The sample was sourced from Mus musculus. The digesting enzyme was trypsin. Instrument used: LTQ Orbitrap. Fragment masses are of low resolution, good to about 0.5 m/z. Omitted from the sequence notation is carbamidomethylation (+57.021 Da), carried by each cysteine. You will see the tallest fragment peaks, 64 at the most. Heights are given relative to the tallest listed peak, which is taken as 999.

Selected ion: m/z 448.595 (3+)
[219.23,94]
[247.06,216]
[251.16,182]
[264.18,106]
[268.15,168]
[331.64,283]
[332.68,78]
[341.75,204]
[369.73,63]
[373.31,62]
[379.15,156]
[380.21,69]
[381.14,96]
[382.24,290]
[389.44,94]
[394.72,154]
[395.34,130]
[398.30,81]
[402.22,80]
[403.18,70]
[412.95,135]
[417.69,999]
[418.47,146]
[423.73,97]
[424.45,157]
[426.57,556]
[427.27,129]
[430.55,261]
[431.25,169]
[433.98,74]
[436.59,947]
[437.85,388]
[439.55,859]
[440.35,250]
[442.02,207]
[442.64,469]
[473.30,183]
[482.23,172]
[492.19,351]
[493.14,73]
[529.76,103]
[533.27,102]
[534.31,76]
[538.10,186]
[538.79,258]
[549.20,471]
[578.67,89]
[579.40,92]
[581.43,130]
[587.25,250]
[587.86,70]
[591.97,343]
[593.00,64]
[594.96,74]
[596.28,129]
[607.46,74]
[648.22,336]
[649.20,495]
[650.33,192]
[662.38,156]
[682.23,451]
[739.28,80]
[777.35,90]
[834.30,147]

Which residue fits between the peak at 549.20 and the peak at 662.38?
Gap of 113.18 observed, consistent with residue mass 113.08 for leucine or isoleucine (L/I).

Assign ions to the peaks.
268.15 (y2) | 381.14 (y3) | 581.43 (y5) | 682.23 (y6) | 341.75 (y6^2+) | 398.30 (y7^2+) | 426.57 (y8^2+) | 251.16 (b2) | 379.15 (b4) | 492.19 (b5) | 549.20 (b6) | 662.38 (b7) | 331.64 (b7^2+) | 382.24 (b8^2+) | 482.23 (b10^2+) | 596.28 (b12^2+) | 594.96 (y12-H2O^2+) | 373.31 (b8-H2O^2+) | 437.85 (b9-H2O^2+) | 473.30 (b10-H2O^2+) | 442.64 (precursor-H2O^3+) | 493.14 (b5 M+1)

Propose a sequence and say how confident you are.
HLAGLGLTEAIDK[Label:13C(6)], probability 0.99

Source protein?
Serpin H1 (Serpinh1, P19324), residues 319 to 331.

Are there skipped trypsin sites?
No.

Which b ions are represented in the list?
b2, b4, b5, b6, b7, b8, b10 and b12.